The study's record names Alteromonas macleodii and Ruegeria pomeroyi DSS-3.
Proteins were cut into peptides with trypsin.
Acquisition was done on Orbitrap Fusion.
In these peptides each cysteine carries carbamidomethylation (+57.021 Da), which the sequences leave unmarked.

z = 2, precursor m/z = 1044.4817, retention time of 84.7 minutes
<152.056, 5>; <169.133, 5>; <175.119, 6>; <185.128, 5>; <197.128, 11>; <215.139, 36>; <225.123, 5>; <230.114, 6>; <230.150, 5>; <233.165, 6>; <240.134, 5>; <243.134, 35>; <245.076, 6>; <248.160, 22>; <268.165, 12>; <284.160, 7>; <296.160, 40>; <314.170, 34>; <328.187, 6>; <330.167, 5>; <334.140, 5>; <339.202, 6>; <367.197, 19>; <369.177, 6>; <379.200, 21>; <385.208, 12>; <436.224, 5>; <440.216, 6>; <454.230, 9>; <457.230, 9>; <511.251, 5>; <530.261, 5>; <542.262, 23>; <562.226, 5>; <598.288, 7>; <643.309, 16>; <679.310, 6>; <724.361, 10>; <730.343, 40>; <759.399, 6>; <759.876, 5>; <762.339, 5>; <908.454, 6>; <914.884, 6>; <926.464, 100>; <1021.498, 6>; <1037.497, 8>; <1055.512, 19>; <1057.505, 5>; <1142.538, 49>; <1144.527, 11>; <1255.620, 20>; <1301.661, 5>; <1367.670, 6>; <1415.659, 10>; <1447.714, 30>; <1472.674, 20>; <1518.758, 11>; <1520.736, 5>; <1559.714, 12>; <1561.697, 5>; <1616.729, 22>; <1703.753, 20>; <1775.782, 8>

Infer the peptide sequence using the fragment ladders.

The precursor appears at m/z 1044.4817 with charge 2+; its neutral mass is 2086.949 Da.

Stepping through the y ions from the C-terminus, beginning from water plus a proton (19.018):
y2 248.160: +229.142 = maybe K + T; order not shown
y3 379.200: +131.040 = M
y4 542.262: +163.062 = Y
y5 643.309: +101.047 = T
y6 730.343: +87.034 = S
y8 926.464: +196.121 = maybe P + V; order not shown
y9 1055.512: +129.048 = E
y10 1142.538: +87.026 = S
y11 1255.620: +113.082 = L/I
y12 1415.659: +160.039 = C(+57.02)
y13 1472.674: +57.015 = G
y14 1559.714: +87.040 = S
y15 1616.729: +57.015 = G
y16 1703.753: +87.024 = S
Last y ion to MH+: 384.20 = an unresolved gap

In the b series, reading runs from the N-terminus and begins at a proton (1.007):
b2 243.134: +242.127 = maybe E + L/I, or K + N; order not shown
b3 314.170: +71.036 = A
b4 385.208: +71.038 = A

Putting the steps together: {242.127}AASGSGCLSE{196.121}STYM{229.142}. This is not a full sequence. L is written for L/I.

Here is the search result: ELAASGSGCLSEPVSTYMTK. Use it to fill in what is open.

The gap of 242.127 is EL, calculated 242.127.
The gap of 196.121 is PV, calculated 196.121.
The gap of 229.142 is TK, calculated 229.143.
Whole peptide: calculated 2086.955 Da, measured 2086.949.

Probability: 0.99
Matched peaks:
  169.13 int(PV-CO)
  185.13 int(LA)
  197.13 int(PV)
  215.14 a2
  225.12 b2-H2O
  230.11 int(AAS)
  230.15 y2-H2O
  243.13 b2
  248.16 y2
  284.16 int(PVS)
  296.16 b3-H2O
  314.17 b3
  330.17 int(LSE)
  367.20 b4-H2O
  379.20 y3
  385.21 b4
  454.23 b5-H2O
  511.25 b6-H2O
  542.26 y4
  598.29 b7-H2O
  643.31 y5
  679.31 int(PVSTYM)
  730.34 y6
  908.45 y8-H2O
  926.46 y8
  1037.50 y9-H2O
  1055.51 y9
  1142.54 y10
  1255.62 y11
  1415.66 y12
  1472.67 y13
  1559.71 y14
  1616.73 y15
  1703.75 y16